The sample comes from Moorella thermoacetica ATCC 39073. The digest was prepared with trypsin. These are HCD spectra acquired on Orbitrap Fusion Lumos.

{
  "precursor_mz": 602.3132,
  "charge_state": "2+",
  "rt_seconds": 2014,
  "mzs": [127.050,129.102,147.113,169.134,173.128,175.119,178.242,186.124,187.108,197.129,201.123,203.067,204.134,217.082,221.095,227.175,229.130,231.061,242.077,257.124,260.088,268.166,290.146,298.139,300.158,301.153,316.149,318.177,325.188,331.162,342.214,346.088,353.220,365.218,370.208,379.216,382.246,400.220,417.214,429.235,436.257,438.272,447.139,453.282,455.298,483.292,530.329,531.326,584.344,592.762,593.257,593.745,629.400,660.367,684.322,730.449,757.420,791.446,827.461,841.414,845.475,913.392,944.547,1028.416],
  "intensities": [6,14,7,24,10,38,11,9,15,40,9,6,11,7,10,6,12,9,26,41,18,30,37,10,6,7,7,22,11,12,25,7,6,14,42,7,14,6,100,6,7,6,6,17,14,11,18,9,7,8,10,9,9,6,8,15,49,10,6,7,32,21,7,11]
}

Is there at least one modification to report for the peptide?
No.

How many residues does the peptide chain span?
The peptide has 12 residues.

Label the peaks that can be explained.
147.113 (y1 +K); 204.134 (y2 +G); 318.177 (y3 +N); 530.329 (y5 +IV); 629.400 (y6 +V); 730.449 (y7 +T); 845.475 (y8 +D); 944.547 (y9 +V); 260.088 (b3 +GSD); 129.102 (y1-H2O); 186.124 (y2-H2O); 187.108 (y2-NH3); 301.153 (y3-NH3); 400.220 (y4-NH3); 827.461 (y8-H2O); 127.050 (b2-H2O); 242.077 (b3-H2O); 298.139 (internal VDT-H2O); 316.149 (internal VDT); 429.235 (internal DTVI)

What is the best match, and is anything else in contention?
GSDVDTVIVNGK
Certainty: 99%

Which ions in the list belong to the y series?
y1, y2, y3, y5, y6, y7, y8 and y9.

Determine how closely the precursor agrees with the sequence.
We calculate m/z 602.3144, so the error is -2.0 ppm.

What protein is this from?
5-methylthioadenosine/S-adenosylhomocysteine deaminase (mtaD, Q2RJW1), residues 390 to 401; it is shared, with other genes numbering 2.